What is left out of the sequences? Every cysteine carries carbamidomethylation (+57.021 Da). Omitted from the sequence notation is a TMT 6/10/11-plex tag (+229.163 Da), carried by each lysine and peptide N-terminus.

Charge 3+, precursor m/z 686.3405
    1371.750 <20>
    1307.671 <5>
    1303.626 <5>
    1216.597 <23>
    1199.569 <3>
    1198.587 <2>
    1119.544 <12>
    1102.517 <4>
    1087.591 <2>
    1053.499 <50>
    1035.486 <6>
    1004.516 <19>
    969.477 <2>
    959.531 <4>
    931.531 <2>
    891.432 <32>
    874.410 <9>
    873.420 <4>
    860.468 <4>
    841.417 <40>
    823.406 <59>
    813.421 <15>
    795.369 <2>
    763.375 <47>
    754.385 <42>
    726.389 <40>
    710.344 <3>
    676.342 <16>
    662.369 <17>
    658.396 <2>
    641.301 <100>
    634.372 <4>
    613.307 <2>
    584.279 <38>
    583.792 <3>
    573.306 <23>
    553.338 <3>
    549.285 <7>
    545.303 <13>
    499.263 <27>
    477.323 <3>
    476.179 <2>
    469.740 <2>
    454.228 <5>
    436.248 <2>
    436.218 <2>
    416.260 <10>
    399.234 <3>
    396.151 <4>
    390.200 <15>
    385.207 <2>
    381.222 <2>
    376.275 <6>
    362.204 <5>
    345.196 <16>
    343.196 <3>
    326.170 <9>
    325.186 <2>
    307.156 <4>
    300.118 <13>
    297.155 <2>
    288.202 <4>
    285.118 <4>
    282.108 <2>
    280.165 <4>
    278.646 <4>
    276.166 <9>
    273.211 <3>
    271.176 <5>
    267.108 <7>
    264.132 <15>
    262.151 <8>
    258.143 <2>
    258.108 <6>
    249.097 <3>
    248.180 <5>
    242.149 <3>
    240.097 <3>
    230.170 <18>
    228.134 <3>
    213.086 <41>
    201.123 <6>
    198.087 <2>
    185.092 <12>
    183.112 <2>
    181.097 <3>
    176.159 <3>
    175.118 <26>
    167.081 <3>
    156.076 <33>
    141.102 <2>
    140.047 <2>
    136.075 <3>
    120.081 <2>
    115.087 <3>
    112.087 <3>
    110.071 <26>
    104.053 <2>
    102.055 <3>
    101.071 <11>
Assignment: CHGGLSPDLQSMEQIR
Confidence: 0.99
Calculated mass: 2056.0033 Da | Mass error: -1.8 ppm | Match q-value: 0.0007 | Source protein: Serine/threonine-protein phosphatase (NEMVEDRAFT_v1g240980, A7RVJ0) | Observed mass: 2056.000 Da
Labelled peaks: 101.071 [immonium Q], 102.055 [immonium E], 104.053 [immonium M], 110.071 [immonium H], 112.087 [immonium R-NH3], 167.081 [int. SP-H2O], 175.118 [y1], 183.112 [int. LS-H2O], 185.092 [int. SP], 201.123 [int. LS], 213.086 [int. PD], 228.134 [int. GGL], 230.170 [intact tag], 240.097 [int. EQ-H2O], 242.149 [int. LQ], 258.108 [int. EQ], 258.143 [int. GLS], 264.132 [b2 2+], 271.176 [y2-NH3], 282.108 [int. SPD-H2O], 288.202 [y2], 300.118 [int. SPD], 326.170 [int. PDL], 362.204 [a1], 390.200 [b1], 399.234 [y3-NH3], 416.260 [y3], 454.228 [int. PDLQ], 469.740 [b7 2+], 476.179 [int. QSME], 499.263 [a2], 545.303 [y4], 583.792 [b9 2+], 584.279 [b3], 613.307 [a4], 641.301 [b4], 676.342 [y5], 726.389 [a5], 754.385 [b5], 763.375 [y6], 813.421 [a6], 823.406 [b6-H2O], 841.417 [b6], 873.420 [y7-H2O], 874.410 [y7-NH3], 891.432 [y7], 1004.516 [y8], 1035.486 [b8-H2O], 1053.499 [b8], 1102.517 [y9-NH3], 1119.544 [y9], 1198.587 [y10-H2O], 1199.569 [y10-NH3], 1216.597 [y10], 1303.626 [y11]

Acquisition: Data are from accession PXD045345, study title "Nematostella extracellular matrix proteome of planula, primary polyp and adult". Sampled organism(s): Nematostella vectensis. Sample conditions: material: decellularized mesoglea (extracellular matrix). The peptides come from proteins digested with trypsin. Instrument used: Q Exactive.